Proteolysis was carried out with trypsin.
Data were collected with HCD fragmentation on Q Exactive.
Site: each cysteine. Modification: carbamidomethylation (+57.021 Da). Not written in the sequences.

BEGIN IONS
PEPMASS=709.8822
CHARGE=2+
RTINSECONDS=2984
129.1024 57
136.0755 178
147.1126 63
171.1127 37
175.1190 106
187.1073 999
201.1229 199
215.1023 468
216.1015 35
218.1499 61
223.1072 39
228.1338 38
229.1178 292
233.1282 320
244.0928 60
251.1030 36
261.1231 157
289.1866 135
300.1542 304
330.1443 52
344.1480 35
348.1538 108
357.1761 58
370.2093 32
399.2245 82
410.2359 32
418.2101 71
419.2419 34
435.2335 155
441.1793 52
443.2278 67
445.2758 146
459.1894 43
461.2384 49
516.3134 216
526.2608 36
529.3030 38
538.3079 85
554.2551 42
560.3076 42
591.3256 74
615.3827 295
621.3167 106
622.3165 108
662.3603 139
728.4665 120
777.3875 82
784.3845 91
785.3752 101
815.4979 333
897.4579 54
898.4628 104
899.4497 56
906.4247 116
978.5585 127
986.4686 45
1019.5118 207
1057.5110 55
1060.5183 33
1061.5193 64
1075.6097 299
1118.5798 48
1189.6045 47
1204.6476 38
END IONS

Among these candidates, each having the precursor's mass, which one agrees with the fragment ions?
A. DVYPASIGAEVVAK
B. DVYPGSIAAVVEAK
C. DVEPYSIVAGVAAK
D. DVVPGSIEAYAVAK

Option C, DVEPYSIVAGVAAK.

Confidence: 0.99
Fragment ions: a2 = 187.1073, b2 = 215.1023, y9 = 815.4979, internal-PY-CO = 233.1282, y11 = 1075.6097, y7 = 615.3827, internal-VE = 229.1178, y6 = 516.3134, y2-NH3 = 201.1229, imm Y = 136.0755, internal-PY = 261.1231, y5 = 445.2758, y3 = 289.1866, y10 = 978.5585, y8 = 728.4665, internal-PYS = 348.1538, y11++ = 538.3079, y1 = 147.1126, y2 = 218.1499, y1-H2O = 129.1024, internal-PYS-H2O = 330.1443, internal-PYSI = 461.2384, internal-PYSIV = 560.3076, internal-YS-CO = 223.1072, internal-VAG = 228.1338, y12 = 1204.6476, y11-H2O++ = 529.3030, internal-VA = 171.1127, internal-YS = 251.1030, b3 = 344.1480